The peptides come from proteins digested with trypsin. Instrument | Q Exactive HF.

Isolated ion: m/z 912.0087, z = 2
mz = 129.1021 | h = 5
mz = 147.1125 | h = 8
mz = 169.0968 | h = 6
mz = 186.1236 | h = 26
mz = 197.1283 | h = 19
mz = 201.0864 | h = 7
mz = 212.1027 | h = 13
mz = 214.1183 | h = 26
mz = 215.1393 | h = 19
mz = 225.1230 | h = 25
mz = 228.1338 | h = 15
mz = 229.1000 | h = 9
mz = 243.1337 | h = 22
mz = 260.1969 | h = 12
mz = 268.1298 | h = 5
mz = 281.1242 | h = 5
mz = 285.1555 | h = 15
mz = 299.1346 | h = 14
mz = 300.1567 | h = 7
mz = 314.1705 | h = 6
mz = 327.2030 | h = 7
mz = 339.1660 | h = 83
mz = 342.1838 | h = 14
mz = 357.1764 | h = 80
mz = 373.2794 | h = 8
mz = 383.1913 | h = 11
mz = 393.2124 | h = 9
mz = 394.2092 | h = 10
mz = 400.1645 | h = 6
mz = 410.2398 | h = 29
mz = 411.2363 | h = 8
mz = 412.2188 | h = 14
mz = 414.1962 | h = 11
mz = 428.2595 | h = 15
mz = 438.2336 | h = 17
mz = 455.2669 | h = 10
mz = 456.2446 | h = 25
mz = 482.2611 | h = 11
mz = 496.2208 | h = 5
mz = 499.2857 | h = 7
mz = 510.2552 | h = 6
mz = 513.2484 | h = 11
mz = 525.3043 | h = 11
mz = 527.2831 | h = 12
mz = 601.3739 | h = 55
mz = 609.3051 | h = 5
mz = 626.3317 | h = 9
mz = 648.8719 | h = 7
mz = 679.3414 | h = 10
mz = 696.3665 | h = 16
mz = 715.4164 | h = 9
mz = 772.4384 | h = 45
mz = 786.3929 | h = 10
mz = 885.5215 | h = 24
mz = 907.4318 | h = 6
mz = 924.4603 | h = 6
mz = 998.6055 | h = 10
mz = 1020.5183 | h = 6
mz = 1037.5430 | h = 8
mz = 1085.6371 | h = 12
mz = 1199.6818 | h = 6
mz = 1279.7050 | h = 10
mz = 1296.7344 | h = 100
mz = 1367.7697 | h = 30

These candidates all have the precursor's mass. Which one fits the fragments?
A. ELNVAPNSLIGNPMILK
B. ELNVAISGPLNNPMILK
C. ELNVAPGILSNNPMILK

A (ELNVAPNSLIGNPMILK).

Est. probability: 0.99
Fragment matches: 147.1125 (y1), 260.1969 (y2), 373.2794 (y3), 601.3739 (y5), 715.4164 (y6), 772.4384 (y7), 885.5215 (y8), 998.6055 (y9), 1085.6371 (y10), 1199.6818 (y11), 1296.7344 (y12), 648.8719 (y12(2+)), 1367.7697 (y13), 243.1337 (b2), 357.1764 (b3), 456.2446 (b4), 527.2831 (b5), 129.1021 (y1-H2O), 1279.7050 (y12-NH3), 225.1230 (b2-H2O), 339.1660 (b3-H2O), 438.2336 (b4-H2O), 510.2552 (b5-NH3), 215.1393 (a2), 499.2857 (a5), 169.0968 (int(AP)), 186.1236 (int(NV-CO)), 212.1027 (int(PN)), 214.1183 (int(NV)), 228.1338 (int(LN)), 229.1000 (int(PM)), 281.1242 (int(PNS-H2O)), 285.1555 (int(NVA)), 299.1346 (int(PNS)), 327.2030 (int(LNV)), 342.1838 (int(PMI)), 400.1645 (int(GNPM)), 412.2188 (int(PNSL)), 455.2669 (int(PMIL)), 525.3043 (int(PNSLI))